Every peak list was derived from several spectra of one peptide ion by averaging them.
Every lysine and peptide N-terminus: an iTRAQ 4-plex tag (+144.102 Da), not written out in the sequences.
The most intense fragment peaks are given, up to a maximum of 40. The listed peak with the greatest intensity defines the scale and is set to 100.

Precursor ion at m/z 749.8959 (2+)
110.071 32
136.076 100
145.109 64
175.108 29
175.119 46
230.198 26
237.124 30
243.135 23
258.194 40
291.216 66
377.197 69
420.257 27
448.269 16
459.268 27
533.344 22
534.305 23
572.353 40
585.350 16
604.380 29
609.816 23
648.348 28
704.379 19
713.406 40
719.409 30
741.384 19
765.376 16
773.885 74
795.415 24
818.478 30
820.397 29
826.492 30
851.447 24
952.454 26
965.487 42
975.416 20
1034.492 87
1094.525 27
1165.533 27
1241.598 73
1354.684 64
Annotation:
- y1, 175.119
- y3, 377.197
- y6, 704.379
- y7, 851.447
- y8, 965.487
- y9, 1094.525
- y10, 1241.598
- b1, 258.194
- b3, 534.305
- b4, 648.348
- b5, 795.415
- a1, 230.198
- prec-17(2+), 741.384
- whole tag, 145.109
Rank 1: LFENFLVDMAR
ID confidence: confident
Calculated mass: 1497.7772 Da | Matched intensity: 36% | Cleavages seen: 7 of 10

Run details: Sample organism: Plasmodium falciparum. Fragment ions were generated by HCD.